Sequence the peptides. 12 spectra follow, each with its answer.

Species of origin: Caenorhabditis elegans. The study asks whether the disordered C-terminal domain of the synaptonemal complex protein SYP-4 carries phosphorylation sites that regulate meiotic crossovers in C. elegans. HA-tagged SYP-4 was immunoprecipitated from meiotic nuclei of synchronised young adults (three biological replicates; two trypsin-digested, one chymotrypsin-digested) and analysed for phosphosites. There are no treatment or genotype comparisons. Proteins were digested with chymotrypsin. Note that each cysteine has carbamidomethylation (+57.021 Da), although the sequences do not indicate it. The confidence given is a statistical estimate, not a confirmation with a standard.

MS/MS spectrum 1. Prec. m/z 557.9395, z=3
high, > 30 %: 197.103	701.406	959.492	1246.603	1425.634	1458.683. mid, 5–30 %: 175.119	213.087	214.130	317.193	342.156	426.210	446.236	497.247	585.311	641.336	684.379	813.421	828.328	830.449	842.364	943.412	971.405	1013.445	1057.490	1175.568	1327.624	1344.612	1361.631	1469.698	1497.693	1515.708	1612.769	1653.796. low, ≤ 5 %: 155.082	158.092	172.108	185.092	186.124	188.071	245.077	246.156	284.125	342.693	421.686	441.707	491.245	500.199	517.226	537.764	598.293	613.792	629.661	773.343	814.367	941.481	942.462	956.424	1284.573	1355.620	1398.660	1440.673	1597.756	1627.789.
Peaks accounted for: {"158.092": "y1-17", "175.119": "y1", "185.092": "int PD-28", "197.103": "b2-17", "213.087": "int PD", "214.130": "b2", "245.077": "int DE", "246.156": "y2", "284.125": "int PDA", "317.193": "y3", "342.693": "y6-17^2+", "421.686": "b8^2+", "426.210": "b4", "446.236": "y4", "497.247": "b5", "500.199": "int PDATD", "537.764": "y9^2+", "585.311": "y5-17", "598.293": "b6", "613.792": "b11^2+", "684.379": "y6-17", "701.406": "y6", "813.421": "y7-17", "814.367": "a8", "830.449": "y7", "842.364": "b8", "941.481": "y8-18", "942.462": "y8-17", "943.412": "a9", "959.492": "y8", "971.405": "b9", "1057.490": "y9-17", "1175.568": "y10", "1246.603": "y11", "1327.624": "a12", "1344.612": "y12-17", "1355.620": "b12", "1361.631": "y12", "1440.673": "y13-18", "1458.683": "y13", "1469.698": "a14", "1497.693": "b14", "1597.756": "y14-17"}
Putative peptide: GRPDATDEEVREAAR (confidence 99%)
Modified residues: none | Backbone bonds with an ion: 12 of 14 | Protein's organism: Caenorhabditis elegans | Residues the ladder does not order: G1-R2, V10-R11

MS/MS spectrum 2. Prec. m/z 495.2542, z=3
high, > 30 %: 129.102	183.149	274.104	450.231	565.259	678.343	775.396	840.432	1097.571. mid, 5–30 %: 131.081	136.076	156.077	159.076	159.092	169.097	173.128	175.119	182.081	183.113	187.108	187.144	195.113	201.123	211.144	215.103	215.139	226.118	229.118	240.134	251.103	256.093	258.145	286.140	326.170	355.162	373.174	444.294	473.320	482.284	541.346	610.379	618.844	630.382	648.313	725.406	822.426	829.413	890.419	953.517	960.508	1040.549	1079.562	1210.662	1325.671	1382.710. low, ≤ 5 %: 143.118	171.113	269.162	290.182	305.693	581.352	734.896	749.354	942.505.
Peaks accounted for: {"131.081": "a2", "156.077": "y1", "159.076": "b2", "240.134": "int LGS-18", "256.093": "b3-18", "258.145": "int LGS", "269.162": "y2", "274.104": "b3", "286.140": "int GDL", "305.693": "y5^2+", "373.174": "int DLGS", "482.284": "y4", "610.379": "y5", "725.406": "y6", "822.426": "y7-18", "840.432": "y7", "953.517": "y8", "1040.549": "y9", "1079.562": "y10-18", "1097.571": "y10", "1210.662": "y11", "1325.671": "y12", "1382.710": "y13"}
Putative peptide: TGDLGSIDDKGRIH (confidence 99%)
Modified residues: none | Backbone bonds with an ion: 12 of 13 | Protein's organism: Caenorhabditis elegans | Residues the ladder does not order: G11-R12

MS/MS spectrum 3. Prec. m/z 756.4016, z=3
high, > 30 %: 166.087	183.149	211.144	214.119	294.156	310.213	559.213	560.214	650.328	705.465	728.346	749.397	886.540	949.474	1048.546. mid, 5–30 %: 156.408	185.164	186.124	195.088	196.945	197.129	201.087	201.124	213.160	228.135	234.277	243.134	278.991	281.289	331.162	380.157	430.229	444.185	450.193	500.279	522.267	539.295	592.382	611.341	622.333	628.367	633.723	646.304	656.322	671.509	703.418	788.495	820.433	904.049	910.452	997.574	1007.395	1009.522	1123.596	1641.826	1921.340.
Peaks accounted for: {"166.087": "y1", "195.088": "b2", "294.156": "b3", "310.213": "int VPL", "331.162": "int SDK", "430.229": "int VSDK", "522.267": "b5", "611.341": "int PLVVSD", "622.333": "a6", "650.328": "b6", "749.397": "b7", "820.433": "b8", "910.452": "y8", "949.474": "b9", "1009.522": "y9", "1048.546": "b10"}
Putative peptide: GHVIDQVAEVPLVVSDKVESF (confidence 99%)
Modified residues: none | Backbone bonds with an ion: 11 of 20 | Protein's organism: Caenorhabditis elegans | Residues the ladder does not order: G1-H2, I4-D5, P11-L12, V14-S20

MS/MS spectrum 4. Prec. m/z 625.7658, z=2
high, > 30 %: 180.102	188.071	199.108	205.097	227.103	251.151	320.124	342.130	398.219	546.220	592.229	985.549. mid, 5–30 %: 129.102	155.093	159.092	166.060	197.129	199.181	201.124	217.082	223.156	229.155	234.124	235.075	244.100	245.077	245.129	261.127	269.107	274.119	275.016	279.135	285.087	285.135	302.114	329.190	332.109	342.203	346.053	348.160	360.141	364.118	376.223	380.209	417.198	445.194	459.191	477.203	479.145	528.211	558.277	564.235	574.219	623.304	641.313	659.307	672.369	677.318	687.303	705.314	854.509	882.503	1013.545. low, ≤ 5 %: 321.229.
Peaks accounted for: {"159.092": "imm W", "197.129": "b2-64", "205.097": "y1", "261.127": "b2", "302.114": "y2-18", "320.124": "y2", "332.109": "int SED", "342.130": "int PED", "348.160": "b3", "364.118": "int M[Oxidation]SE", "445.194": "int SEDI", "459.191": "b4-18", "477.203": "b4", "479.145": "int M[Oxidation]SED", "528.211": "y4-18", "546.220": "y4", "564.235": "a5", "574.219": "b5-18", "592.229": "b5", "641.313": "b6-64", "659.307": "y5", "677.318": "a6", "687.303": "b6-18", "705.314": "b6"}
Putative peptide: LM[Oxidation]SEDIPEDW (confidence 99%)
Modified residues: oxidation on M2 | Backbone bonds with an ion: 7 of 9 | Protein's organism: Caenorhabditis elegans | Residues the ladder does not order: L1-M2, P7-E8

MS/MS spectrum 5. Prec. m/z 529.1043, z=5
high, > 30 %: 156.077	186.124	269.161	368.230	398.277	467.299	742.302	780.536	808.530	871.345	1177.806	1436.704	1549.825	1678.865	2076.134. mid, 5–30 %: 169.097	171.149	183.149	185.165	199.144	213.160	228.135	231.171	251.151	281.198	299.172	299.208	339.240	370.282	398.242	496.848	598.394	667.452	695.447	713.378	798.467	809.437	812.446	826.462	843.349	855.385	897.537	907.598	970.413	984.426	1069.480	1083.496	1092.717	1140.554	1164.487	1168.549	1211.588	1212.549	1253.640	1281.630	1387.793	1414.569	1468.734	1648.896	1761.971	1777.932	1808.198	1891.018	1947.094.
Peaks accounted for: {"156.077": "y1", "169.097": "b2-17", "186.124": "b2", "251.151": "y2-18", "269.161": "y2", "281.198": "b3-18", "299.208": "b3", "339.240": "int PIK", "368.230": "y3", "370.282": "a4", "398.277": "b4", "467.299": "y4", "695.447": "int PIKKEV", "742.302": "int PDREED", "1092.717": "b10", "1436.704": "y12", "1947.094": "b17", "2076.134": "b18"}
Putative peptide: GKLVPIKKEVIPDREEDEVVVIH (confidence 99%)
Modified residues: none | Backbone bonds with an ion: 11 of 22 | Protein's organism: Caenorhabditis elegans | Residues the ladder does not order: G1-K2, P5-V10, P12-D17

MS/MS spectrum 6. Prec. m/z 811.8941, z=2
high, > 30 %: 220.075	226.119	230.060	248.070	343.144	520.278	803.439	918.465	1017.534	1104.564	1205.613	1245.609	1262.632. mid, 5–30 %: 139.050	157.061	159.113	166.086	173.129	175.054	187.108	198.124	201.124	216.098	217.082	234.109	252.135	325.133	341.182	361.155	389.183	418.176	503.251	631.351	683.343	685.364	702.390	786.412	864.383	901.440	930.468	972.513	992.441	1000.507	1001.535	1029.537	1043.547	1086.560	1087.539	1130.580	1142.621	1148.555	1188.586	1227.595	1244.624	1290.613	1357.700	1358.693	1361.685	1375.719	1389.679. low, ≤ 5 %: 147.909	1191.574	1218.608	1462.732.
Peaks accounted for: {"159.113": "int SV-28", "173.129": "int SL-28", "187.108": "int SV", "201.124": "int SL", "216.098": "y2-18", "217.082": "y2-17", "220.075": "a2", "230.060": "b2-18", "234.109": "y2", "248.070": "b2", "343.144": "b3-18", "361.155": "b3", "418.176": "b4", "631.351": "y6", "685.364": "y7-17", "702.390": "y7", "786.412": "y8-17", "803.439": "y8", "901.440": "y9-17", "918.465": "y9", "992.441": "b10", "1000.507": "y10-17", "1017.534": "y10", "1086.560": "y11-18", "1087.539": "y11-17", "1104.564": "y11", "1188.586": "y12-17", "1205.613": "y12", "1244.624": "y13-18", "1245.609": "y13-17", "1262.632": "y13", "1290.613": "b13", "1357.700": "y14-18", "1358.693": "y14-17", "1361.685": "a14", "1375.719": "y14", "1389.679": "b14"}
Putative peptide: CSLGTSVDTARAAVTN (confidence 99%)
Modified residues: only the fixed ones | Backbone bonds with an ion: 11 of 15 | Protein's organism: Caenorhabditis elegans | Residues the ladder does not order: C1-S2, R11-A13, T15-N16

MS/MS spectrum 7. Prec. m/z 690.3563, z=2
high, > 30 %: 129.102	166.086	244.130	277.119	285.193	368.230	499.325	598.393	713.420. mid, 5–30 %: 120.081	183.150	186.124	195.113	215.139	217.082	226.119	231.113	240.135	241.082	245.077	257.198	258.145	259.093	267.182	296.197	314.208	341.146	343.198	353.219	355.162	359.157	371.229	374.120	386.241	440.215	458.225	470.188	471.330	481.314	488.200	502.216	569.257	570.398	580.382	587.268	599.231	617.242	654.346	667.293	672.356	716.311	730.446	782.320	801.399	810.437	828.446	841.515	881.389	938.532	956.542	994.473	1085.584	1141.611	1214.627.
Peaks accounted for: {"120.081": "imm F", "166.086": "y1", "186.124": "b2", "215.139": "int TI", "217.082": "int DE-28", "240.135": "int GVT-18", "241.082": "int EE-18", "244.130": "int DK", "245.077": "int DE", "257.198": "a3", "258.145": "int GVT", "259.093": "int EE", "267.182": "b3-18", "277.119": "y2-18", "285.193": "b3", "296.197": "int VTI-18", "314.208": "int VTI", "343.198": "int VDK", "359.157": "int DKD", "368.230": "b4-18", "371.229": "int GVTI", "374.120": "int DEE", "386.241": "b4", "458.225": "int VDKD", "471.330": "a5", "481.314": "b5-18", "488.200": "int DKDE", "499.325": "b5", "502.216": "int KDEE", "570.398": "a6", "580.382": "b6-18", "598.393": "b6", "667.293": "y5", "713.420": "b7", "782.320": "y6", "841.515": "b8", "881.389": "y7", "938.532": "b9-18", "956.542": "b9", "994.473": "y8", "1085.584": "b10", "1214.627": "b11"}
Putative peptide: KGVTIVDKDEEF (confidence 99%)
Modified residues: none | Backbone bonds with an ion: 10 of 11 | Protein's organism: Caenorhabditis elegans | Residues the ladder does not order: K1-G2

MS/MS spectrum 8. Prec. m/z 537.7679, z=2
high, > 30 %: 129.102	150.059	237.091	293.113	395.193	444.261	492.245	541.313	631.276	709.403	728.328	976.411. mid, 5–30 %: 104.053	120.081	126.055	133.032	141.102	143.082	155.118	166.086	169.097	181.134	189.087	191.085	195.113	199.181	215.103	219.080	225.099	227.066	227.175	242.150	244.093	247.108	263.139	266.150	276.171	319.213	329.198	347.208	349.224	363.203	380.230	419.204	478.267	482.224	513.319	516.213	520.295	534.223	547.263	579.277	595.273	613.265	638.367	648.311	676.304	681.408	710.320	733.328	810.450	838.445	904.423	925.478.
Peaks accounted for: {"104.053": "imm M", "120.081": "imm F", "141.102": "int AP-28", "150.059": "y1", "169.097": "int AP", "195.113": "int PP", "219.080": "y2-18", "237.091": "y2", "266.150": "int APP", "276.171": "b2", "319.213": "a3", "329.198": "b3-18", "347.208": "b3", "363.203": "int APPP", "395.193": "int PPAE", "444.261": "b4", "482.224": "int PPAES", "492.245": "int PPPAE", "513.319": "a5", "516.213": "y5-18", "534.223": "y5", "541.313": "b5", "579.277": "int PPPAES", "613.265": "y6-18", "631.276": "y6", "638.367": "b6", "681.408": "a7", "709.403": "b7", "710.320": "y7-18", "728.328": "y7", "810.450": "a8", "838.445": "b8", "925.478": "b9"}
Putative peptide: KFAPPPAESM (confidence 99%)
Modified residues: none | Backbone bonds with an ion: 8 of 9 | Protein's organism: Caenorhabditis elegans | Residues the ladder does not order: K1-F2

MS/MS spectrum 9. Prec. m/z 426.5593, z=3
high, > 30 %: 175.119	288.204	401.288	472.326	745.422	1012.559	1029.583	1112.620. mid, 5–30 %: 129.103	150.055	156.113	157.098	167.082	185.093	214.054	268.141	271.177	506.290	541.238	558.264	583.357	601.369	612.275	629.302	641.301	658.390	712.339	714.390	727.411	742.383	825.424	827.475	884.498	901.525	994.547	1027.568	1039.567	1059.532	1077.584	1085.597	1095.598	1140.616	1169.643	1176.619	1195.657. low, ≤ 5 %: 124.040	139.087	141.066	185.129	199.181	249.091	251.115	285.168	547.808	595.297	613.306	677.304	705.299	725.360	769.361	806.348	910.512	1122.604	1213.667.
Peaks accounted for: {"175.119": "y1", "185.093": "b2-64", "185.129": "int AI", "249.091": "b2", "271.177": "y2-17", "285.168": "int QR", "288.204": "y2", "401.288": "y3", "472.326": "y4", "506.290": "y9-18^2+", "583.357": "y5-18", "601.369": "y5", "613.306": "b6-64", "658.390": "y6", "677.304": "b6", "727.411": "y7-18", "745.422": "y7", "806.348": "b7", "884.498": "y8-17", "901.525": "y8", "1012.559": "y9-17", "1029.583": "y9", "1112.620": "y10-64", "1176.619": "y10"}
Putative peptide: TM[Oxidation]QRSGEAIIR (confidence 99%)
Modified residues: oxidation on M2 | Backbone bonds with an ion: 10 of 10 | Protein's organism: Caenorhabditis elegans | Residues the ladder does not order: none

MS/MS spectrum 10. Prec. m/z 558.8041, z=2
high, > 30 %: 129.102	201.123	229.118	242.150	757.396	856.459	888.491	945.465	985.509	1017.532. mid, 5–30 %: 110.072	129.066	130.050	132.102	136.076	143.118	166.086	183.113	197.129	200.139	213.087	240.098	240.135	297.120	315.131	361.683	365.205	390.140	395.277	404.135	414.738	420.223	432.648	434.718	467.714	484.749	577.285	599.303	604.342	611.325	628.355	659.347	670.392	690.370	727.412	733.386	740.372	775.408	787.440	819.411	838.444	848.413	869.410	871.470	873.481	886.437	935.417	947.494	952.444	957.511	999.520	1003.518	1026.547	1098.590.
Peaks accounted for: {"132.102": "y1", "201.123": "a2", "229.118": "b2", "297.120": "int ANE-18", "315.131": "int ANE", "420.223": "b8-17^2+", "484.749": "b9-17^2+", "659.347": "y6", "787.440": "y7", "856.459": "b8", "871.470": "y8-17", "888.491": "y8", "957.511": "a9", "985.509": "b9", "999.520": "y9-18", "1017.532": "y9"}
Putative peptide: VETKRGANEL (confidence 90%)
Modified residues: none | Backbone bonds with an ion: 6 of 9 | Residues the ladder does not order: R5-N8

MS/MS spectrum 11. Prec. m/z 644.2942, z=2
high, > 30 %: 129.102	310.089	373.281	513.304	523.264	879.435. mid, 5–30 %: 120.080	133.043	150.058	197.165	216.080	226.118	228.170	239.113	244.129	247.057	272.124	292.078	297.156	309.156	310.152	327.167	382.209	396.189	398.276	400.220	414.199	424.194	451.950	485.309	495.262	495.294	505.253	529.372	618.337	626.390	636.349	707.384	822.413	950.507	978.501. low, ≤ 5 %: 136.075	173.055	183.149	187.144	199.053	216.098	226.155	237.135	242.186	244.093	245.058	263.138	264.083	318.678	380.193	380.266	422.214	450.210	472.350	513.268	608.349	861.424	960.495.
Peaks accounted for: {"133.043": "imm C(cam)", "150.058": "y1", "239.113": "b2", "244.093": "int ADG", "272.124": "int DGV", "292.078": "y2-18", "310.089": "y2", "310.152": "b3", "318.678": "b6^2+", "422.214": "int HANV", "424.194": "b4", "505.253": "b5-18", "523.264": "b5", "608.349": "a6", "618.337": "b6-18", "636.349": "b6", "707.384": "b7", "822.413": "b8", "861.424": "b9-18", "879.435": "b9", "950.507": "a10", "960.495": "b10-18", "978.501": "b10"}
Putative peptide: THANVIADGVCM (confidence 99%)
Modified residues: only the fixed ones | Backbone bonds with an ion: 10 of 11 | Protein's organism: Caenorhabditis elegans | Residues the ladder does not order: T1-H2

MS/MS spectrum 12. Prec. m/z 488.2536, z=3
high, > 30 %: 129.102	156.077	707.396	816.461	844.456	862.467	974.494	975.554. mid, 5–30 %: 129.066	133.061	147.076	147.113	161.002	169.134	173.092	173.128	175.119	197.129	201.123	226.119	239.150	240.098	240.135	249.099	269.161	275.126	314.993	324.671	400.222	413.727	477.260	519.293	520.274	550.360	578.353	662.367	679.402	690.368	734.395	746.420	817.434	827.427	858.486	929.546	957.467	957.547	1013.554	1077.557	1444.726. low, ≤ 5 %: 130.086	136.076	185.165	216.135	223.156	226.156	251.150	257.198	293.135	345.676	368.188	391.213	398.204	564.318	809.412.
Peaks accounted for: {"156.077": "y1", "240.098": "b2-18", "275.126": "y2-18", "293.135": "y2", "368.188": "b3-18", "477.260": "y4", "564.318": "b5-18", "734.395": "y6", "817.434": "y7-64", "1013.554": "y9-64", "1077.557": "y9"}
Putative peptide: EQKPVM[Oxidation]EKIAHH (confidence 90%)
Modified residues: oxidation on M6 | Backbone bonds with an ion: 5 of 11 | Protein's organism: Caenorhabditis elegans | Residues the ladder does not order: E1-K3, P4-M6, E7-K8, I9-A10